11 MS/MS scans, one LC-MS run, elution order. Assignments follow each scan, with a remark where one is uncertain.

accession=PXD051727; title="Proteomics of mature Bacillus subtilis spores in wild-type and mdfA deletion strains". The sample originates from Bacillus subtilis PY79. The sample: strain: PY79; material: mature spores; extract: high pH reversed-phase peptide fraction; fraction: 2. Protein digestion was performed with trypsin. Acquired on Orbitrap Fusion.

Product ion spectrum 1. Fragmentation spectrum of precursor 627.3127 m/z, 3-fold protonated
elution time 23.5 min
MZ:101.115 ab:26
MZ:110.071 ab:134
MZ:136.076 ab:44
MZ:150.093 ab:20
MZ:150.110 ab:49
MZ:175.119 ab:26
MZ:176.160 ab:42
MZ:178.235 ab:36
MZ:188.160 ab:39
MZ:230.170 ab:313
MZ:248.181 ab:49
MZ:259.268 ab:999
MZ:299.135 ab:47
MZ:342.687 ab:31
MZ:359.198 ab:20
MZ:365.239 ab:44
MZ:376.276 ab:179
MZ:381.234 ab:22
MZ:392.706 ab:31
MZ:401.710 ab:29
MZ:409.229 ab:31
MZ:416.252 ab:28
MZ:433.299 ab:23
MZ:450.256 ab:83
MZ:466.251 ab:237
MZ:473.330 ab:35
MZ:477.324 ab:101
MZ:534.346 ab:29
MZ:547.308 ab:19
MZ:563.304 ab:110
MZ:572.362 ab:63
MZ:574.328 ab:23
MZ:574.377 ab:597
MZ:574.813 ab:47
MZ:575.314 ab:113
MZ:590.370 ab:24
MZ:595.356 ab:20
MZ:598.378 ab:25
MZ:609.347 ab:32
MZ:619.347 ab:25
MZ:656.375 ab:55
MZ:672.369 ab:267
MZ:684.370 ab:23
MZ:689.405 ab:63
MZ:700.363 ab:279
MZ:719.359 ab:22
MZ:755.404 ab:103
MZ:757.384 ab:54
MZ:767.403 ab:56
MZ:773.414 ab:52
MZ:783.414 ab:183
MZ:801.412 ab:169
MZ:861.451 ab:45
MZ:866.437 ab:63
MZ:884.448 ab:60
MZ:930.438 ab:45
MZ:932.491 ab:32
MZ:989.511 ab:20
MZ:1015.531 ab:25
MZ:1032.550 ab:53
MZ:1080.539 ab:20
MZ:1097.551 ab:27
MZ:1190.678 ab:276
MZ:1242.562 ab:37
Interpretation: (+229.16)-YGP(+15.99)HTM(+15.99)AGDDPTK(+229.16) (40%)
Measured neutral mass: 1878.916 Da
What each peak is:
- 574.377: y3
- 230.170: tag ion
- 700.363: b4
- 672.369: a4
- 376.276: y1
- 801.412: b5
- 110.071: imm(H)
- 563.304: b3
- 477.324: y2
- 450.256: b2
- 689.405: y4
- 884.448: b6-CH4SO
- 773.414: a5
- 861.451: y6
- 930.438: b6-H2O
- 365.239: a1
- 136.076: imm(Y)
- 1242.562: b10-CH4SO
- 932.491: y7
- 1015.531: y8-CH4SO

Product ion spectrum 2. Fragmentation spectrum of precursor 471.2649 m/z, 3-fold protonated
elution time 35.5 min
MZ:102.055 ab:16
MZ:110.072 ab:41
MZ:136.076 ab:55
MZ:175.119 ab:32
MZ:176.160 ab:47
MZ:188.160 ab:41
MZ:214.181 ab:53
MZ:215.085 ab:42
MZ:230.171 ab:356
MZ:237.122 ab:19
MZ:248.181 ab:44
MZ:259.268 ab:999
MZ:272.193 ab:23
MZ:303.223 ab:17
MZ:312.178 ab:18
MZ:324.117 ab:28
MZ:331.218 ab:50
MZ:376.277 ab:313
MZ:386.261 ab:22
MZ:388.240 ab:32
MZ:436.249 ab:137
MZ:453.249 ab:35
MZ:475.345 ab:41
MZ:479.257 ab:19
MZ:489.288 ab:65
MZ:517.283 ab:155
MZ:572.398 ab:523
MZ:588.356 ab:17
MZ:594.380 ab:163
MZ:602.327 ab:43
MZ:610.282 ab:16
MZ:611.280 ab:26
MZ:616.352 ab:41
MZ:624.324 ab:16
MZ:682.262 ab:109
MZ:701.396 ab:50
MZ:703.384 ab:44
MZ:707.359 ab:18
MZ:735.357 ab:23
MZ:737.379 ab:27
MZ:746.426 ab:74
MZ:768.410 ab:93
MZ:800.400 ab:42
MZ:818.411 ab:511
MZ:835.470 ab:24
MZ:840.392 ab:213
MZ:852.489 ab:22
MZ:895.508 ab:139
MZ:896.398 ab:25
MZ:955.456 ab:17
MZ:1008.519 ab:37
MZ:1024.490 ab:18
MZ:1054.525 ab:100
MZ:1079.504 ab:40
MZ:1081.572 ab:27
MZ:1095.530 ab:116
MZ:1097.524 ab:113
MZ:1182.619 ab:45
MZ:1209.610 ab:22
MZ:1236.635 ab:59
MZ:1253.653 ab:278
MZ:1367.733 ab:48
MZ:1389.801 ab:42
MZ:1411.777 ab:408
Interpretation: (+229.16)-TGEVSDPVK(+229.16) and a sodium ion in place of a proton (+21.982 Da), position not fixed by the fragments (90%)
Organism: Bacillus subtilis | Measured neutral mass: 1410.773 Da
What each peak is:
- 572.398: y3
- 1411.777: parent
- 230.171: tag ion
- 376.277: y1
- 840.392: b6
- 517.283: b3
- 895.508: y6
- 489.288: a3
- 331.218: b1
- 703.384: b5
- 475.345: y2
- 616.352: b4
- 388.240: b2
- 324.117: int(VSD(+21.98))
- 1081.572: y8
- 303.223: a1
- 588.356: a4
- 102.055: imm(E)

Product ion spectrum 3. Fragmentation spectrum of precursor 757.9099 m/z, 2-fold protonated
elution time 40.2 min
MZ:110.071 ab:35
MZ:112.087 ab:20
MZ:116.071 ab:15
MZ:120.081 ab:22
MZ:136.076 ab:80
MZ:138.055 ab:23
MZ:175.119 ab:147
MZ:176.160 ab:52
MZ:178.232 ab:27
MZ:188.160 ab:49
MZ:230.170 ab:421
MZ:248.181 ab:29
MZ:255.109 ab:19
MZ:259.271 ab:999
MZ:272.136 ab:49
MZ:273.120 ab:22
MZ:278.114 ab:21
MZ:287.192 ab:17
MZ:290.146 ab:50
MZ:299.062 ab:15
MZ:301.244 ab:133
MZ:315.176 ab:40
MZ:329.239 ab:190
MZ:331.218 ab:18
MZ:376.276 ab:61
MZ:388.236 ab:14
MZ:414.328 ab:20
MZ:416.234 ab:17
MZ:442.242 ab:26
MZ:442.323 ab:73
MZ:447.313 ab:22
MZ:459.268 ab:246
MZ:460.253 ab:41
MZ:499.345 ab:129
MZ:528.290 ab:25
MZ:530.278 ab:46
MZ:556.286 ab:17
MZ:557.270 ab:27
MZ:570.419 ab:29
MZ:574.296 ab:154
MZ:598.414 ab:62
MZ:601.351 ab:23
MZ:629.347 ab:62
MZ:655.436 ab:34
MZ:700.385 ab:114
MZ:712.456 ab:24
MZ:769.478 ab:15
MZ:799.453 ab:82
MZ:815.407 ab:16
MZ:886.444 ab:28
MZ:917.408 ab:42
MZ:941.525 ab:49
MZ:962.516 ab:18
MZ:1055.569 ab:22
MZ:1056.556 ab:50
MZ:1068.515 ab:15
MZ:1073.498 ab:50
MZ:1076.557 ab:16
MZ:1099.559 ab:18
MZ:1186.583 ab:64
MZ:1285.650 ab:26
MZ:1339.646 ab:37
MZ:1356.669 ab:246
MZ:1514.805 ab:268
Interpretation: (+229.16)-VIGVGGGGN(+0.98)NAVN(+0.98)R (75%); alternatively (+229.16)-VIGVGGGGN(+0.98)N(+0.98)AVNR (20%)
Organism: Bacillus subtilis | Measured neutral mass: 1513.805 Da
What each peak is (top candidate):
- 230.170: tag ion
- 1514.805: parent
- 329.239: b1
- 574.296: y5
- 175.119: y1
- 301.244: a1
- 499.345: b3
- 442.323: b2
- 1186.583: y13
- 598.414: b4
- 1073.498: y12
- 290.146: y2
- 272.136: y2-H2O
- 941.525: b9
- 917.408: y10
- 460.253: y4
- 655.436: b5
- 570.419: a4
- 557.270: y5-NH3
- 442.242: y4-H2O
- 712.456: b6
- 273.120: y2-NH3
- 1055.569: b10
- 112.087: imm(R-NH3)
- 414.328: a2
- 769.478: b7

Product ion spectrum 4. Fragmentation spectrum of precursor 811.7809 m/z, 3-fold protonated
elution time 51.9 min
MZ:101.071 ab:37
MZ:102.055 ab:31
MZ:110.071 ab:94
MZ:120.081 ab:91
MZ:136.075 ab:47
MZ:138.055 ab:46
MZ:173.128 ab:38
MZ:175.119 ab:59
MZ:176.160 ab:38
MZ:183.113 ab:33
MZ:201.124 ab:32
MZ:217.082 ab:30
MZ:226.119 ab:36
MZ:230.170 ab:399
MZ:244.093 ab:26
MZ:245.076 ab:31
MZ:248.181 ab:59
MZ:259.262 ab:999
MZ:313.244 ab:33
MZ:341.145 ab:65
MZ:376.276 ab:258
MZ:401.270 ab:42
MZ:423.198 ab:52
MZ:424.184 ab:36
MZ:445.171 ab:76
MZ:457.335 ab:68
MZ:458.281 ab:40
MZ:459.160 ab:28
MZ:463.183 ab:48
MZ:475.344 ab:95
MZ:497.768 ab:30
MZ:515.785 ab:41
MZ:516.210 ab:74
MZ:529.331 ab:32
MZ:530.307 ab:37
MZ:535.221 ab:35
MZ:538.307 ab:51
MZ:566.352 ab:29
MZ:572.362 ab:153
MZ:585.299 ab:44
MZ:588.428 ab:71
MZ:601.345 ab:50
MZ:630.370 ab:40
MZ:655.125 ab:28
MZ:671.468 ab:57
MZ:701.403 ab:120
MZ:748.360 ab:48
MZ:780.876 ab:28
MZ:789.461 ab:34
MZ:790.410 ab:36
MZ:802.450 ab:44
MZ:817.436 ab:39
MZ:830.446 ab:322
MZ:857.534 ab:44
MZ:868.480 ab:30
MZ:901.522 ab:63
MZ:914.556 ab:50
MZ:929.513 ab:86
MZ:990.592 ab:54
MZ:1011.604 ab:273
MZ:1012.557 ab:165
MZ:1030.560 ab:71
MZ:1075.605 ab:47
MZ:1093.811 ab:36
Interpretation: K(+229.16)VDEEVTVQTPGGEM(+15.99)LVK(+229.16) (80%); alternatively K(+229.16)VDEEVTVQTP(+15.99)GGEMLVK(+229.16) (10%); alternatively (+229.16)-KVDEEVTVQTPGGEM(+15.99)LVK(+229.16) (5%)
Organism: Bacillus subtilis | Measured neutral mass: 2432.321 Da
What each peak is (top candidate):
- 230.170: tag ion
- 830.446: b5
- 1011.604: y8-CH4SO
- 376.276: y1
- 1012.557: b7-H2O
- 572.362: b3
- 701.403: b4
- 475.344: y2
- 929.513: b6
- 588.428: y3
- 1030.560: b7
- 457.335: b2
- 341.145: int(PGGE)
- 901.522: a6
- 671.468: y4-CH4SO
- 538.307: y8²⁺
- 914.556: y7-CH4SO
- 1075.605: y8
- 802.450: y13²⁺
- 857.534: y6-CH4SO
- 515.785: b7²⁺
- 101.071: imm(Q)
- 102.055: imm(E)
- 244.093: int(GGE)

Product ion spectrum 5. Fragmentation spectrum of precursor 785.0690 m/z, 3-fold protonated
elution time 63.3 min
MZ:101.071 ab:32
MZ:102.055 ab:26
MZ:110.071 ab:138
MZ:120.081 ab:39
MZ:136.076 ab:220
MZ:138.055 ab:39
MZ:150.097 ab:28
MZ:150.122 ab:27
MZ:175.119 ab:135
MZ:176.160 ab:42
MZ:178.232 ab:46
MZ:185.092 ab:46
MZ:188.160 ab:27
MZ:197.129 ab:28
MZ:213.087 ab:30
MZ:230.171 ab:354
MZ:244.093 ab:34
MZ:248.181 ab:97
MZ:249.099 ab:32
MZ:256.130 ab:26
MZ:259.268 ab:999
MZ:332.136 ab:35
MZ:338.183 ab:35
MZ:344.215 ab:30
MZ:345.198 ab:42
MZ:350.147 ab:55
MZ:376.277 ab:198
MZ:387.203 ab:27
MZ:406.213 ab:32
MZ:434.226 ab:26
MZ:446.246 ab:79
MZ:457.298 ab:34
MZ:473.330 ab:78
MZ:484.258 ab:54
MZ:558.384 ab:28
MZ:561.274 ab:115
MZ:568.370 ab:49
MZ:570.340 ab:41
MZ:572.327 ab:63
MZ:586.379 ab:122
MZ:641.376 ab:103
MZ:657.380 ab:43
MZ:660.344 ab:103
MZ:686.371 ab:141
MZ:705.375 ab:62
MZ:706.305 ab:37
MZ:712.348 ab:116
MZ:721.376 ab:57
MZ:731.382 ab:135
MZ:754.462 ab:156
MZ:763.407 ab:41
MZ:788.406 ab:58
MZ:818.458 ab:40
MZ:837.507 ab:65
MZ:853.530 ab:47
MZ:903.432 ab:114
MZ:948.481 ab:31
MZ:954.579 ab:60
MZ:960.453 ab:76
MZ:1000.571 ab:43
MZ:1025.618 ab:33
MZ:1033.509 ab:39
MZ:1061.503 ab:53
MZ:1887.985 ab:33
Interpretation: (+229.16)-TN(+0.98)DVAGDGTTTATVLAQAM(+15.99)IR at M+1 (85%)
Elemental formula: C94[13C]4H167N26[15N]O37S | Share of listed intensity explained: 36% | Organism: Bacillus subtilis | Measured neutral mass: 2352.185 Da (M+1 peak)
What each peak is:
- 230.171: tag ion
- 754.462: y7-CH4SO
- 175.119: y1
- 731.382: b5
- 561.274: b3
- 903.432: b7
- 641.376: y6-CH4SO
- 660.344: b4
- 446.246: b2
- 960.453: b8
- 705.375: y6
- 954.579: y9-CH4SO
- 788.406: b6
- 1061.503: b9
- 853.530: y8-CH4SO
- 1000.571: y9-H2O
- 570.340: y5-CH4SO
- 763.407: parent-CH4SO³⁺
- 818.458: y7
- 1033.509: a9
- 1025.618: y10-CH4SO
- 101.071: imm(Q)

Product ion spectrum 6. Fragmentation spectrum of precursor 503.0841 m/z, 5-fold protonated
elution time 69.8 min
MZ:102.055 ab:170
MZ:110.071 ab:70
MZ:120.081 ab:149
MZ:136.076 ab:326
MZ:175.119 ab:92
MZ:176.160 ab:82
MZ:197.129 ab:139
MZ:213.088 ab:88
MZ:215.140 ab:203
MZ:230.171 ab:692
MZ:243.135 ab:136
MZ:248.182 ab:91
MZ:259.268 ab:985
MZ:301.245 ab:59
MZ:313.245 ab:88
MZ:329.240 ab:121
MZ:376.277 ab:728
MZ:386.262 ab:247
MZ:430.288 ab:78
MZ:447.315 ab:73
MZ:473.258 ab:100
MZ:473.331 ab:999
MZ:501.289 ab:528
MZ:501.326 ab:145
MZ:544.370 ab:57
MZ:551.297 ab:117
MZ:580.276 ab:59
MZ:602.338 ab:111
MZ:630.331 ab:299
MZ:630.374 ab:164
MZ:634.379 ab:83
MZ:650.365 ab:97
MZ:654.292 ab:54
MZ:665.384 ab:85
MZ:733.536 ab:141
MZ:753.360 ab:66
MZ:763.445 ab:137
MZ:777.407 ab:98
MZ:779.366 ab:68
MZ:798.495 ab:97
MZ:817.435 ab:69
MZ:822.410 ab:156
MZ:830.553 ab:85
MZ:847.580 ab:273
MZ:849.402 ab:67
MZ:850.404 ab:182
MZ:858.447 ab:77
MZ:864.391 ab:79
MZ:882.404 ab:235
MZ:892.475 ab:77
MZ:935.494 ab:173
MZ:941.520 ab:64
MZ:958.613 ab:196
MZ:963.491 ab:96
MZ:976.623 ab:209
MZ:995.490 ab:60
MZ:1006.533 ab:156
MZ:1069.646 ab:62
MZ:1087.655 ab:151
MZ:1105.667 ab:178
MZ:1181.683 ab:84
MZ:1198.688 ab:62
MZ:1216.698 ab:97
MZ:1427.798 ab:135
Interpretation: (+229.16)-VGDEVEIIGLQEENK(+229.16)K(+229.16), carrying an aluminium ion in place of three protons (+23.958 Da) at an undetermined site (90%)
Organism: Bacillus subtilis | Measured neutral mass: 2510.384 Da
What each peak is:
- 376.277: y1
- 230.171: tag ion
- 501.289: b3
- 630.331: b4
- 847.580: y3
- 386.262: b2
- 882.404: b6
- 976.623: y4
- 958.613: y4-H2O
- 1105.667: y5
- 102.055: imm(E)
- 1087.655: y5-H2O
- 733.536: y2
- 329.240: b1
- 602.338: a4
- 1216.698: y6-NH3
- 830.553: y3-NH3
- 864.391: b6-H2O
- 995.490: b7
- 301.245: a1

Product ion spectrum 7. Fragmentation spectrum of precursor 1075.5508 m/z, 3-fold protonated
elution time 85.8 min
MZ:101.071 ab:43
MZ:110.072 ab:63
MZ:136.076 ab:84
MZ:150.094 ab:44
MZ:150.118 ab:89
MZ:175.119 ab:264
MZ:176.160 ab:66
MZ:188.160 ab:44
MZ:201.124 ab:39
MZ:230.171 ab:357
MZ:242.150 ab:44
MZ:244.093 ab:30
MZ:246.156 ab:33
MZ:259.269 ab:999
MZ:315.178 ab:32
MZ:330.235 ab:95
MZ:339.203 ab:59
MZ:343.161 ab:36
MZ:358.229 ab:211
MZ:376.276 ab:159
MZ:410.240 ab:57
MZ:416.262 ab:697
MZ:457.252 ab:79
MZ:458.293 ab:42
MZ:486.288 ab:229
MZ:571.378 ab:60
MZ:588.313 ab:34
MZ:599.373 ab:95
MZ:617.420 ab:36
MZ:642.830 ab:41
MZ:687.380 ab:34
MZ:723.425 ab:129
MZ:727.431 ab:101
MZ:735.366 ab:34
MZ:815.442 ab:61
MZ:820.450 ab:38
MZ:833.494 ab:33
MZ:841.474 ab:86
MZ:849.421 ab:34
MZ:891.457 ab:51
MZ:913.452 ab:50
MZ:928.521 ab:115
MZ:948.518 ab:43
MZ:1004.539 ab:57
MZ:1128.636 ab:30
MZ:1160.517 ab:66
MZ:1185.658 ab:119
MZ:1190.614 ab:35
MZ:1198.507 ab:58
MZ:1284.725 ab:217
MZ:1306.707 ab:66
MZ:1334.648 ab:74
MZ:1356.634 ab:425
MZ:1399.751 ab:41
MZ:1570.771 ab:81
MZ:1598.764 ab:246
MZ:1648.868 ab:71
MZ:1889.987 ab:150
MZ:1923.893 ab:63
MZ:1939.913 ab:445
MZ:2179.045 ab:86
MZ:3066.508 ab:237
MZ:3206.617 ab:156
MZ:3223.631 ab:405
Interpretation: (+229.16)-QQIQNYQSDIEVQDVGTVIQVGDGIAR, carrying a sodium ion in place of a proton (+21.982 Da) at an undetermined site (90%)
Organism: Bacillus subtilis | Measured neutral mass: 3223.631 Da
What each peak is:
- 416.262: y4
- 1356.634: b9
- 230.171: tag ion
- 175.119: y1
- 1598.764: b11
- 486.288: b2
- 1284.725: y13
- 358.229: b1
- 1185.658: y12
- 928.521: y9
- 727.431: b4
- 330.235: a1
- 599.373: b3
- 841.474: b5
- 136.076: imm(Y)
- 1570.771: a11
- 1923.893: b14-NH3
- 815.442: y8
- 571.378: a3
- 1004.539: b6
- 242.150: int(QI)
- 101.071: imm(Q)
- 458.293: a2
- 1399.751: y14
- 201.124: int(TV)
- 343.161: int(VQD)
- 687.380: y7
- 588.313: y6
- 246.156: y2
- 244.093: int(QD)
- 1128.636: y11

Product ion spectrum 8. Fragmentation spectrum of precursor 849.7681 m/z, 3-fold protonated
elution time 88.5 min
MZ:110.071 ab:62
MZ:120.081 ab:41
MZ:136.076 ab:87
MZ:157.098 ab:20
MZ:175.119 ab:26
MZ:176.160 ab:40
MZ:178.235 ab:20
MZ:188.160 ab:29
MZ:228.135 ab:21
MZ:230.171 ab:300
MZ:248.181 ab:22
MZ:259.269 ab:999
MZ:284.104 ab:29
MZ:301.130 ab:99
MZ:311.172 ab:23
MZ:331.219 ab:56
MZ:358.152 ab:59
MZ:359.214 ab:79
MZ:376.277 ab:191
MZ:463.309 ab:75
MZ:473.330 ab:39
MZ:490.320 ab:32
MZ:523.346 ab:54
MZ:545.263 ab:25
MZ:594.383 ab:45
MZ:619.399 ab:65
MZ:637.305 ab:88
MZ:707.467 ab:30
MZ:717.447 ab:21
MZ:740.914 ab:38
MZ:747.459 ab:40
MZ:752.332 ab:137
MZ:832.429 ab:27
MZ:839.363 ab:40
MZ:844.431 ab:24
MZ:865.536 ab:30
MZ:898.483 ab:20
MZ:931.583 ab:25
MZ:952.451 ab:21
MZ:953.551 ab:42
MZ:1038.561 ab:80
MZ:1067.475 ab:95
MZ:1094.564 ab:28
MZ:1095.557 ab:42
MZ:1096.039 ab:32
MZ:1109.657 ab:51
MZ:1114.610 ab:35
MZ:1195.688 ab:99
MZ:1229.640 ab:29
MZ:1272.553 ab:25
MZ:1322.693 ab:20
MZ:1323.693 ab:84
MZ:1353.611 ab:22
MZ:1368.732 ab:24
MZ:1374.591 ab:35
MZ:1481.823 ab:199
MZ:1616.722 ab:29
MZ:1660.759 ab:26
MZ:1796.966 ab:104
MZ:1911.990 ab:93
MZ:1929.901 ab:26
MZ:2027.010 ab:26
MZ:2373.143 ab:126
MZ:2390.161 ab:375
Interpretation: (+229.16)-EYDDSIDLGDIEALQGVSK(+229.16) with a sodium ion in place of a proton (+21.982 Da) (unlocalised) (90%)
Organism: Bacillus subtilis | Measured neutral mass: 2546.282 Da
What each peak is:
- 230.171: tag ion
- 376.277: y1
- 752.332: b4
- 1195.688: y9
- 1067.475: b7
- 637.305: b3
- 136.076: imm(Y)
- 359.214: b1
- 463.309: y2
- 619.399: y4
- 331.219: a1
- 747.459: y5
- 839.363: b5
- 740.914: y12²⁺
- 1616.722: b12
- 931.583: y7
- 952.451: b6
- 898.483: y15²⁺

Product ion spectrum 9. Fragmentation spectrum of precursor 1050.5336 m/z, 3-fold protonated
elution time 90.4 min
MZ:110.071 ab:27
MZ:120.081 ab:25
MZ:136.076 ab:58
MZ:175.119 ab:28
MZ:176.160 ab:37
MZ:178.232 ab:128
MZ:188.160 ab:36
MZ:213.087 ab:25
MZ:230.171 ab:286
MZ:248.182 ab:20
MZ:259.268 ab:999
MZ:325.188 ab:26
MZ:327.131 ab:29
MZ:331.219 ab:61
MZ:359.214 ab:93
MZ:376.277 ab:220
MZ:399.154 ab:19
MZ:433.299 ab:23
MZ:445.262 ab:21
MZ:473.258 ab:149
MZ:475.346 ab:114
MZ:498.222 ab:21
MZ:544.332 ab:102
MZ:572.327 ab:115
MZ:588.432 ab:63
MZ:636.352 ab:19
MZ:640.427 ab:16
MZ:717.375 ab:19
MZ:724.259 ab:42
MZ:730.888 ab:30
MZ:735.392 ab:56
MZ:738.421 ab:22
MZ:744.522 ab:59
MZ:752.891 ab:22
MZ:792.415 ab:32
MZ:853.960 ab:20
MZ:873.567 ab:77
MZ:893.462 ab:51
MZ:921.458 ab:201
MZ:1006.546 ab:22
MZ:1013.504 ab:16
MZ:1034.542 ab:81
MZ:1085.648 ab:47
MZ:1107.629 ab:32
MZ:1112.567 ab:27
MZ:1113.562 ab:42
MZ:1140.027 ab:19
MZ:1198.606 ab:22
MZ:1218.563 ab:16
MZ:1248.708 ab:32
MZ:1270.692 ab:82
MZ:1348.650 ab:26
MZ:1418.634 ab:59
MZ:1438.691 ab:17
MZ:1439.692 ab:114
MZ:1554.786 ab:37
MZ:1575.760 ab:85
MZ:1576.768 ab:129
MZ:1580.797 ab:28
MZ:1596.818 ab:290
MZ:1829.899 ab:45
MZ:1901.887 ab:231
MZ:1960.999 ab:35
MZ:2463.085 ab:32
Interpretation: (+229.16)-ENVYGEIYQLDPNDYPDEGVIVK(+229.16) plus a sodium ion in place of a proton (+21.982 Da), site not determined (90%)
Organism: Bacillus subtilis | Measured neutral mass: 3148.579 Da
What each peak is:
- 1596.818: y12
- 230.171: tag ion
- 1901.887: b14
- 376.277: y1
- 921.458: b6
- 473.258: b2
- 572.327: b3
- 475.346: y2
- 544.332: a3
- 359.214: b1
- 1034.542: b7
- 873.567: y6
- 588.432: y3
- 331.219: a1
- 744.522: y5
- 136.076: imm(Y)
- 735.392: b4
- 893.462: a6
- 1085.648: y8
- 724.259: int(PND(+21.98)YPD)
- 1248.708: y9
- 792.415: b5
- 2463.085: b19
- 327.131: int(DPN)
- 213.087: int(DP)
- 1006.546: a7
- 445.262: a2
- 498.222: int(PDEGV)
- 399.154: int(PDEG)
- 717.375: b4-H2O

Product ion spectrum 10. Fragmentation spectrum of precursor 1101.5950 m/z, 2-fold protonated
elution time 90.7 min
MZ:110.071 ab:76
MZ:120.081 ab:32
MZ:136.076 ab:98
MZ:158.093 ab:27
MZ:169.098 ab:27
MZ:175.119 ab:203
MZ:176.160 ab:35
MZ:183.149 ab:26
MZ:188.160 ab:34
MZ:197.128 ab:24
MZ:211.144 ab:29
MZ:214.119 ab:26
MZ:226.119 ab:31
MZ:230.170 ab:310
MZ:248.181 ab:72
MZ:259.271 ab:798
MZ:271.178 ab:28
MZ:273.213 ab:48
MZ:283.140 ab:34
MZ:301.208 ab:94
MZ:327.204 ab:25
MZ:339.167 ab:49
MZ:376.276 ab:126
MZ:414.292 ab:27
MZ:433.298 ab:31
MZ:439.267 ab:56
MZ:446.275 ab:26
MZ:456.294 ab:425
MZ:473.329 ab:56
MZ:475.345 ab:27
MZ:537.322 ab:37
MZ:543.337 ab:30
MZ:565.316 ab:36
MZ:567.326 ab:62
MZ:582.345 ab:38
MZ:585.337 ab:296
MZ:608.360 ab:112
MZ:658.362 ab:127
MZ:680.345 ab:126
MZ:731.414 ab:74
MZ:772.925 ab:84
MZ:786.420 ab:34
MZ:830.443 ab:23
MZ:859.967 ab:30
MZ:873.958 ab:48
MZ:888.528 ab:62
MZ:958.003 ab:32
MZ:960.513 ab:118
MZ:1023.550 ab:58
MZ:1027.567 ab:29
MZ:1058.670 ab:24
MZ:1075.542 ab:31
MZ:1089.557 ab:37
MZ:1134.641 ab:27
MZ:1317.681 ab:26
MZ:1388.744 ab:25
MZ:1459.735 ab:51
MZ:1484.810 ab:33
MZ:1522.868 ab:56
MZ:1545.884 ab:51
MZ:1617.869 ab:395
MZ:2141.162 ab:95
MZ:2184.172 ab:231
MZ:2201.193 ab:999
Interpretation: (+229.16)-ALEDAGIQIIQVDEPALR with a sodium ion in place of a proton (+21.982 Da); the site is not settled (90%)
Organism: Bacillus subtilis | Measured neutral mass: 2201.175 Da
What each peak is:
- 456.294: y4
- 1617.869: b13
- 230.170: tag ion
- 585.337: y5
- 175.119: y1
- 658.362: b4
- 301.208: b1
- 772.925: y14²⁺
- 567.326: y5-H2O
- 439.267: y4-NH3
- 273.213: a1
- 786.420: b6
- 543.337: b3
- 1027.567: b8
- 271.178: y2-NH3
- 158.093: y1-NH3
- 414.292: b2
- 830.443: y15²⁺

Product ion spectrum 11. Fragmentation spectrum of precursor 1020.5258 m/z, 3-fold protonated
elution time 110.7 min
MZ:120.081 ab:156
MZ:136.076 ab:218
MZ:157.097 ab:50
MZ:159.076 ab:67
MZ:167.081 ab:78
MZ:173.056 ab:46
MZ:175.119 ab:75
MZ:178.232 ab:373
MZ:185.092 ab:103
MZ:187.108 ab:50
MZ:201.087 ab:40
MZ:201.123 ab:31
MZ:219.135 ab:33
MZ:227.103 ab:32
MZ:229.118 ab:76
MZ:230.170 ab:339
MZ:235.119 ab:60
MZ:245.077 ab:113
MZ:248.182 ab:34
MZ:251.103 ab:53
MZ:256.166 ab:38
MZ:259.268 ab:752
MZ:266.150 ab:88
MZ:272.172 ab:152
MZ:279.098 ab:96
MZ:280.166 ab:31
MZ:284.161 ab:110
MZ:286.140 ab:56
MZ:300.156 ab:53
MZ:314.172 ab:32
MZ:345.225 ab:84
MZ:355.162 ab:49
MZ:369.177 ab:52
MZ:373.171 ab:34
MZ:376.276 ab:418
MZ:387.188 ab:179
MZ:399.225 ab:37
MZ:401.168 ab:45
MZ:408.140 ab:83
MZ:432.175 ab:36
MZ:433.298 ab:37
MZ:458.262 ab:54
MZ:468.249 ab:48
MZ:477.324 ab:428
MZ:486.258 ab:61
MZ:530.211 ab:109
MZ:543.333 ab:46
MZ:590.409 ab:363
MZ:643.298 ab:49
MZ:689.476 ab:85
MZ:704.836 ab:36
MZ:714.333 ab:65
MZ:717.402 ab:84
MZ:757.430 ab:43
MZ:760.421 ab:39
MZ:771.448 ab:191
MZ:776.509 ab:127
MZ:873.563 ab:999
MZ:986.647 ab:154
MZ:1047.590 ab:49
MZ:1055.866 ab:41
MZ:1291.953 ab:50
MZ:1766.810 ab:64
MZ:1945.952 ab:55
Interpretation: SALDVVDDSYANGIYDEFVIPSVITK(+229.16) (90%)
Elemental formula: C136[13C]4H216N29[15N]O46 | Share of listed intensity explained: 62% | Organism: Bacillus subtilis | Measured neutral mass: 3058.556 Da
What each peak is:
- 873.563: y6
- 477.324: y2
- 376.276: y1
- 590.409: y3
- 230.170: tag ion
- 136.076: imm(Y)
- 387.188: b4
- 120.081: imm(F)
- 986.647: y7
- 776.509: y5
- 245.077: int(DE)
- 284.161: int(PSV)
- 185.092: int(PS)
- 279.098: int(YD)
- 266.150: int(PSV-H2O)
- 689.476: y4
- 408.140: int(YDE)
- 167.081: int(PS-H2O)
- 229.118: int(LD)
- 159.076: b2
- 486.258: b5
- 458.262: a5
- 251.103: int(SY)
- 300.156: int(ALD)
- 369.177: b4-H2O
- 157.097: int(PS-CO)
- 187.108: int(SV)
- 468.249: b5-H2O
- 399.225: int(ALDV)
- 314.172: int(DVV)
- 201.123: int(LD-CO)